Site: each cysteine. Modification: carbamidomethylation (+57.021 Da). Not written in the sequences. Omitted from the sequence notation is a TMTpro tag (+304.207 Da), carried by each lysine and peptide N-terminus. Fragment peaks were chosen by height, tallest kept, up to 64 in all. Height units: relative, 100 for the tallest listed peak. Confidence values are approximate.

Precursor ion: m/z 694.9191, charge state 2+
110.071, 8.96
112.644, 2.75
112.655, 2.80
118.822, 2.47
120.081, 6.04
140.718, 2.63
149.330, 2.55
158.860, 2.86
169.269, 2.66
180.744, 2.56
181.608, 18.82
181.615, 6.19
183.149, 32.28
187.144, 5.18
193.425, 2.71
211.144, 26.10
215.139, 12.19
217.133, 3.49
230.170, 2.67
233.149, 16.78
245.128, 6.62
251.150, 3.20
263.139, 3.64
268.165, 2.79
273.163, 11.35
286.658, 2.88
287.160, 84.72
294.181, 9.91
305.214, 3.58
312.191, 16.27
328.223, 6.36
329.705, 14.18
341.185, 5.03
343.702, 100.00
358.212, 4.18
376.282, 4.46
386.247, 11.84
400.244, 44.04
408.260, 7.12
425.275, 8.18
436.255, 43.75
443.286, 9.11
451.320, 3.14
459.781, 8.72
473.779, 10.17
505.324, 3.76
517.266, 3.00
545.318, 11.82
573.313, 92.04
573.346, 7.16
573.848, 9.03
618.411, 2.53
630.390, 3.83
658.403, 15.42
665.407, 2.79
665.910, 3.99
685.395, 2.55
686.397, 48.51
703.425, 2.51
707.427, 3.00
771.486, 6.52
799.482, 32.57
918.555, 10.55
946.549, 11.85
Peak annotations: 233.149: y2 +TL, 443.286: y4 +PL, 436.255: b1 +M, 573.313: b2 +H, 686.397: b3 +L, 799.482: b4 +L, 400.244: b4++, 946.549: b5 +F, 473.779: b5++, 215.139: y2-H2O, 328.223: y3-H2O, 425.275: y4-H2O, 408.260: a1, 545.318: a2, 658.403: a3, 771.486: a4, 918.555: a5, 183.149: internal PL-CO, 211.144: internal PL, 217.133: internal FP-CO, 245.128: internal FP, 251.150: internal HL, 294.181: internal PLT-H2O, 312.191: internal PLT, 358.212: internal LFP, 110.071: imm. H, 120.081: imm. F, 305.214: whole tag
Candidate: MHLLFPLTL, almost certain
Modified residues: only the fixed ones; Chemical formula: C61[13C]7H110N12[15N]2O14S; Monoisotopic mass: 1387.8222 Da; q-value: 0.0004; Protein: Transmembrane protein 59 (TMEM59, Q9BXS4); Measured neutral mass: 1387.824 Da; Residues the ladder does not order: P6-L7, T8-L9

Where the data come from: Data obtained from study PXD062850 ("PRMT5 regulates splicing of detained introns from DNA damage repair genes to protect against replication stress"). The sample analysed here came from Homo sapiens. Sample details: material: Merkel cell carcinoma cells. The proteins were cleaved with trypsin. Run on Orbitrap Eclipse, fragmented with HCD.